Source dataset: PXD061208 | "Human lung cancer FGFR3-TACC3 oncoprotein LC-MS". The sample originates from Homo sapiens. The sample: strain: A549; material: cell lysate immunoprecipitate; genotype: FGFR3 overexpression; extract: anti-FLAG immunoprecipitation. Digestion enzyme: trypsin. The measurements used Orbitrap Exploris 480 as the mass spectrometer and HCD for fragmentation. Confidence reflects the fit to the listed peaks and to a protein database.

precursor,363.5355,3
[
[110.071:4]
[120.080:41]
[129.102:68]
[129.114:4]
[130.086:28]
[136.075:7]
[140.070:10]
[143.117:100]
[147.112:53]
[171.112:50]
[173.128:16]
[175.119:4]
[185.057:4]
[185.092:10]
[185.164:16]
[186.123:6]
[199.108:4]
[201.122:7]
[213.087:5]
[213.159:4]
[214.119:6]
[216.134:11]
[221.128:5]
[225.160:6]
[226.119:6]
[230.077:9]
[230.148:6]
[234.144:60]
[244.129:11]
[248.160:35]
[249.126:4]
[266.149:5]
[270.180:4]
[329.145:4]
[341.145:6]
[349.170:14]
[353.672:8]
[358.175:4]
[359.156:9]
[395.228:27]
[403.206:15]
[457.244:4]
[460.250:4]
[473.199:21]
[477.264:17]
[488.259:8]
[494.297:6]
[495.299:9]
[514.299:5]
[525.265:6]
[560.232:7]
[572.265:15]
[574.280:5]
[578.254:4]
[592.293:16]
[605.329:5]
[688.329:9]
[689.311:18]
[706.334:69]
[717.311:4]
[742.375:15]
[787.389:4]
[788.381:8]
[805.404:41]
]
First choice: LGLVNDKDSK - almost certain, 99%
Modified residues: none | Calculated mass: 1087.5873 Da | Precursor mass error: -2.4 ppm | Share of listed intensity explained: 70% | Bond coverage: 9 of 9 | Observed mass: 1087.585 Da
Peak assignments:
[
[110.071:4] ?
[120.080:41] ?
[129.102:68] y1-H2O
[129.114:4] ?
[130.086:28] y1-NH3
[136.075:7] ?
[140.070:10] ?
[143.117:100] a2
[147.112:53] y1
[171.112:50] b2
[173.128:16] ?
[175.119:4] ?
[185.057:4] ?
[185.092:10] ?
[185.164:16] internal LV-CO
[186.123:6] internal VN-CO
[199.108:4] ?
[201.122:7] ?
[213.087:5] ?
[213.159:4] internal LV
[214.119:6] internal VN
[216.134:11] y2-H2O
[221.128:5] ?
[225.160:6] ?
[226.119:6] ?
[230.077:9] internal ND
[230.148:6] ?
[234.144:60] y2
[244.129:11] internal DK
[248.160:35] ?
[249.126:4] ?
[266.149:5] ?
[270.180:4] internal GLV
[329.145:4] internal VND
[341.145:6] ?
[349.170:14] y3
[353.672:8] y6²⁺
[358.175:4] ?
[359.156:9] internal DKD
[395.228:27] ?
[403.206:15] y7²⁺
[457.244:4] ?
[460.250:4] ?
[473.199:21] internal NDKD
[477.264:17] y4
[488.259:8] y9²⁺
[494.297:6] ?
[495.299:9] ?
[514.299:5] ?
[525.265:6] ?
[560.232:7] ?
[572.265:15] ?
[574.280:5] y5-H2O
[578.254:4] ?
[592.293:16] y5
[605.329:5] ?
[688.329:9] y6-H2O
[689.311:18] y6-NH3
[706.334:69] y6
[717.311:4] ?
[742.375:15] ?
[787.389:4] y7-H2O
[788.381:8] y7-NH3
[805.404:41] y7
]